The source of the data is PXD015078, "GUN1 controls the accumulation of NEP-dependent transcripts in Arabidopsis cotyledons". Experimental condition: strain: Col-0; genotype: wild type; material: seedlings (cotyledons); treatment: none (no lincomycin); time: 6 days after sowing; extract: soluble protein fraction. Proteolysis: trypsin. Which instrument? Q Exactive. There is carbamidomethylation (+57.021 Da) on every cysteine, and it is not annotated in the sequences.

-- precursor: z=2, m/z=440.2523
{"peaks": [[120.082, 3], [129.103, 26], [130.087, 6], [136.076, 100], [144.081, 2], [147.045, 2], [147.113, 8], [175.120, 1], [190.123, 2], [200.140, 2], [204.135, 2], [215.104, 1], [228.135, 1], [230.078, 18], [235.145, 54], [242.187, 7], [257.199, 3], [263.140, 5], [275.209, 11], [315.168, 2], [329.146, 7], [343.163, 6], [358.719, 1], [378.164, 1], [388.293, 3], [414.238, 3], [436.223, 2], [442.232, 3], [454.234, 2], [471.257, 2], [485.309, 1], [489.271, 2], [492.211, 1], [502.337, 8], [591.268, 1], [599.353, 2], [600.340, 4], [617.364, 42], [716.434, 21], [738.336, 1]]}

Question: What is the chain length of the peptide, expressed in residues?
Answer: The peptide is 7 residues long.

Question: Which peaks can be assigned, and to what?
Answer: imm. Y (136.076) | a2+ (235.145) | y5+ (617.364) | y1-H2O+ (129.103) | y6+ (716.434) | int DN (230.078) | y2+ (275.209) | y1+ (147.113) | y4+ (502.337) | int VDN (329.146) | int LK (242.187) | int DNL (343.163) | y1-NH3+ (130.087) | b2+ (263.140) | y5-NH3+ (600.340) | y3+ (388.293) | y2-H2O+ (257.199) | int VDNL (442.232) | y5-H2O+ (599.353) | int NL-CO (200.140) | int DNLK (471.257) | y4-NH3+ (485.309) | b3+ (378.164) | int NL (228.135) | y6++ (358.719) | int VD (215.104) | b4+ (492.211)

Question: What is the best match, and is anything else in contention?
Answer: YVDNLKK
Match confidence: 99%